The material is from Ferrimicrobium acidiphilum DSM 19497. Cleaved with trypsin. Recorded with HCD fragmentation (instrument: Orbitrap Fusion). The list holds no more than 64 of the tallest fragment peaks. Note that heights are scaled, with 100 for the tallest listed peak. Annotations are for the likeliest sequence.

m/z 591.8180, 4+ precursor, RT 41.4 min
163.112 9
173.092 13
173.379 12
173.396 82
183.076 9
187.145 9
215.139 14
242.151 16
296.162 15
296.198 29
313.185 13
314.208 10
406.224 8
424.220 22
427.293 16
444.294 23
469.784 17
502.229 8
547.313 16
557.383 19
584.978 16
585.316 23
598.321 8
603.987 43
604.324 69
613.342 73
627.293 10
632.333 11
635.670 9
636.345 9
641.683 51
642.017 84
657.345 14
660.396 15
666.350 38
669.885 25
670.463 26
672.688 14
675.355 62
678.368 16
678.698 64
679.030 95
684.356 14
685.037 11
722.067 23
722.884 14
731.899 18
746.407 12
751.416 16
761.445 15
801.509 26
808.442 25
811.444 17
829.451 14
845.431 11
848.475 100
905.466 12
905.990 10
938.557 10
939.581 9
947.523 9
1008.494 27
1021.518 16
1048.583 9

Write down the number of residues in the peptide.
21 amino acid residues.

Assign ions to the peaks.
444.294: y(4) | 557.383: y(5) | 670.463: y(6) | 801.509: y(7) | 938.557: y(8) | 469.784: y(8)++ | 613.342: y(11)++ | 669.885: y(12)++ | 751.416: y(13)++ | 808.442: y(14)++ | 584.978: y(15)+++ | 905.466: y(16)++ | 603.987: y(16)+++ | 641.683: y(17)+++ | 684.356: y(18)+++ | 722.067: y(19)+++ | 604.324: y(11)-H2O++ | 183.076: b(2)-H2O | 296.162: b(3)-H2O | 424.220: b(4)-H2O | 845.431: b(8)-H2O | 1008.494: b(9)-H2O | 173.092: a(2) | 313.185: int(ALQ) | 585.316: y(15)+++ M+1 | 642.017: y(17)+++ M+1

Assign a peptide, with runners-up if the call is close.
1. EALQLGHNYIGTEHMLLGLVR (confidence 0.99)

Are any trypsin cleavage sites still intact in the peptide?
Zero.

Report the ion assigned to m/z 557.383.
Peak at m/z 557.383, assigned y(5): the last 5 residues (LGLVR), charge 1+.

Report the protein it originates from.
ATP-dependent Clp protease ATP-binding subunit ClpC1 (clpC1, A0A0D8FUM5), residues 107 to 127.